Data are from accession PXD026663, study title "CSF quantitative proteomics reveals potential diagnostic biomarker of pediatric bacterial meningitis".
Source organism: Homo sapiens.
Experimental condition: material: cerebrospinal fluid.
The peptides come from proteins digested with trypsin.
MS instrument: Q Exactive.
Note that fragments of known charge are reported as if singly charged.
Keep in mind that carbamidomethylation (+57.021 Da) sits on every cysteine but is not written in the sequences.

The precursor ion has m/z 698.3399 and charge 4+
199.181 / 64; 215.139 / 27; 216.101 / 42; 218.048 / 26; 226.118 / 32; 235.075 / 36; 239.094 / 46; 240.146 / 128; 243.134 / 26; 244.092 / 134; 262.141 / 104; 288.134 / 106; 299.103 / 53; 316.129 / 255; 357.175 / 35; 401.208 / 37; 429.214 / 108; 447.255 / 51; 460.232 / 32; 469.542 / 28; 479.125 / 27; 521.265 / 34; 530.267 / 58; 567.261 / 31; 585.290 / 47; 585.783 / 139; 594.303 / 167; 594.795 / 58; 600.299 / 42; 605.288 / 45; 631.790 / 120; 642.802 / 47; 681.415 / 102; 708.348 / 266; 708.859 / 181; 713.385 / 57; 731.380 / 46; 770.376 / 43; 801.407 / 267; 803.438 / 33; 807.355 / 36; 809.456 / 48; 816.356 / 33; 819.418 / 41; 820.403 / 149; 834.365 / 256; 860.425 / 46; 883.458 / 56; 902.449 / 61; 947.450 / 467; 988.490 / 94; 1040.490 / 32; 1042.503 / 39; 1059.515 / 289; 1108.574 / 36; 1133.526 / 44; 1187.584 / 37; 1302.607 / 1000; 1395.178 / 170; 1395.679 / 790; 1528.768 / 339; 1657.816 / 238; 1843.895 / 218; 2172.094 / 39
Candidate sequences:
1. SM[+15.9949]GGKEDLIWELLN[+0.9840]QAQEHFGKDK [95%]
Formula: C122H188N32O41S
Calculated monoisotopic mass: 2789.3330 Da
Precursor error: -0.9 ppm
Share of listed intensity explained: 74%
Bonds covered: 14 of 23
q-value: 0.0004
Source protein: Serotransferrin (TF, P02787)
Location: 274-297
Neutral mass: 2789.330 Da
Residues whose order the peaks leave open: S1-M2, G3-L8, H19-F20, G21-K22, D23-K24
Peaks accounted for: 262.141 y2, 447.255 y4, 731.380 y6, 860.425 y7, 988.490 y8, 1059.515 y9, 530.267 y9++, 1187.584 y10, 1302.607 y11, 708.348 y12++, 1528.768 y13, 1657.816 y14, 1843.895 y15, 235.075 b2, 834.365 b8, 947.450 b9, 1133.526 b10, 567.261 b10++, 631.790 b11++, 1042.503 y9-NH3, 521.265 y9-H2O++, 585.290 y10-H2O++, 585.783 y10-NH3++, 642.802 y11-H2O++, 820.403 y14-H2O++, 816.356 b8-H2O, 1395.679 prec++, 215.139 EL-CO internal, 243.134 EL internal, 244.092 N[+0.9840]Q internal, 288.134 WE-CO internal, 316.129 WE internal, 357.175 LN[+0.9840]Q internal, 429.214 IWE internal